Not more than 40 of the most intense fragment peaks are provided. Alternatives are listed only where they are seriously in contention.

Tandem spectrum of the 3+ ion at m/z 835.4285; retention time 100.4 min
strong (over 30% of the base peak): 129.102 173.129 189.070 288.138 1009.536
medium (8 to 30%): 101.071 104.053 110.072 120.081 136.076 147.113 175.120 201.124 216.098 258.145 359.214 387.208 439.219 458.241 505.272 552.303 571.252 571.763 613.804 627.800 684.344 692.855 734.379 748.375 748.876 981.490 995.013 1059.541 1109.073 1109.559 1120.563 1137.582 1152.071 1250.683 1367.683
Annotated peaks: 101.071 immonium Q, 104.053 immonium M, 110.072 immonium H, 120.081 immonium F, 129.102 y1-H2O+, 136.076 immonium Y, 147.113 y1+, 189.070 b2+, 258.145 y2-H2O+, 288.138 b3+, 359.214 a4+, 387.208 b4+, 439.219 y3+, 458.241 PFNV internal, 505.272 y8++, 552.303 y4+, 627.800 b11++, 684.344 b12++, 748.375 b13++, 748.876 b13++ M+1, 995.013 y16++, 1009.536 y8+, 1059.541 y17++, 1109.073 y18++, 1120.563 y9-NH3+, 1250.683 y10+, 1367.683 b12+
Rank 1: MGVVEC[+57.0215]AKHELLQPFNVLYEK
Est. probability: 99%
Protein match: Proliferation-associated protein 2G4 (Pa2g4, P50580)
Position in protein: 291-311
Organism: Mus musculus

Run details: Species of origin: Mus musculus. Experimental condition: genotype: wild type; health: healthy. Proteolysis was carried out with trypsin. Instrument: Q Exactive HF-X, HCD.